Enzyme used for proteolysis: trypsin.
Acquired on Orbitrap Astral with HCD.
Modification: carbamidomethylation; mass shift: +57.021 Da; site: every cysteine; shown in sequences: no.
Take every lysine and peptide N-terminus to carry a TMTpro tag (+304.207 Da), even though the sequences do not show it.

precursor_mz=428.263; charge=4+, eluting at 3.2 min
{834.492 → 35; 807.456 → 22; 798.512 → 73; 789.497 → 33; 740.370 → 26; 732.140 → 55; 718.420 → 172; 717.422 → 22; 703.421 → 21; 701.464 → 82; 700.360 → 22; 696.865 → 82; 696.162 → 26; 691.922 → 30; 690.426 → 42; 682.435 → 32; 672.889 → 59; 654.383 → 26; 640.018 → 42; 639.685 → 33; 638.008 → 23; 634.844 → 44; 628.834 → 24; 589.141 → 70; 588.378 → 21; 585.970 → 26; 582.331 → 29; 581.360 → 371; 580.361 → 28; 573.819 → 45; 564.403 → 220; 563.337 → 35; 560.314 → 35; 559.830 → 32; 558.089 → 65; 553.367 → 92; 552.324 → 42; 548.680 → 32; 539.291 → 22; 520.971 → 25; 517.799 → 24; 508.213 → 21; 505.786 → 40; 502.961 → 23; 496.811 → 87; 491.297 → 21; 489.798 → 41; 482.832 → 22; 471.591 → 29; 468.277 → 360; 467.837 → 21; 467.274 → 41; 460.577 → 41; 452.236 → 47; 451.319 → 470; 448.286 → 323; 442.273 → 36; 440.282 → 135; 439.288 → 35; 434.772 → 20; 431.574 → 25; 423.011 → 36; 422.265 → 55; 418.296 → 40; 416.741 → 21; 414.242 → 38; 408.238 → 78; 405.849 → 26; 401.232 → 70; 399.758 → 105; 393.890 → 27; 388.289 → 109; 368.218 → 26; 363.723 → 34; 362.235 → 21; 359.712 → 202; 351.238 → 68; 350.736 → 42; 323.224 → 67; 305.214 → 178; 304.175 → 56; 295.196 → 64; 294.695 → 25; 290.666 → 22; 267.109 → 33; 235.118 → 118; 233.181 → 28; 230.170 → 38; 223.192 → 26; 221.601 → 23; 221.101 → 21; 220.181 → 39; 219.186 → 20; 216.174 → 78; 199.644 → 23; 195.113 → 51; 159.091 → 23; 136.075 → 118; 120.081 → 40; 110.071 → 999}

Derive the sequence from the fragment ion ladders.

The neutral mass calculated from the precursor m/z 428.263 and charge 4+ is 1709.023 Da.

y ions read from the C-terminal end; the starting point is water plus a proton (19.018):
y1 451.319: +432.301 = K(+304.21)
y2 564.403: +113.084 = L/I
y3 701.464: +137.061 = H
y4 798.512: +97.048 = P
Between the last y ion and the whole peptide (MH+): 911.52 = a gap, left open

b series read N-terminus first; origin at a proton (1.007):
b1 468.277: +467.270 = Y with the terminal +304.21
b2 581.360: +113.083 = L/I
b3 718.420: +137.060 = H

Joining the ladders at b 718.420 and y 798.512: 194.11 = possibly P + P

Result: YLH[194.11]PHLK, incomplete where a mass is shown. Any L could be I.

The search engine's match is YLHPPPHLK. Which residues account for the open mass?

PP accounts for the 194.11 gap (calc. 194.106).
Total: 1709.027 Da calculated, 1709.023 Da from the precursor.

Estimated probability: 99%
Annotated peaks:
y1: 451.319
y2: 564.403
y3: 701.464
y3(2+): 351.238
y4: 798.512
y4(2+): 399.758
y5(2+): 448.286
y6(2+): 496.811
b1: 468.277
b2: 581.360
b3: 718.420
b3(2+): 359.712
b4(2+): 408.238
b7(2+): 573.819
a1: 440.282
a2: 553.367
a3: 690.426
int. PP: 195.113
int. HP: 235.118
imm H: 110.071
imm Y: 136.075
whole tag: 305.214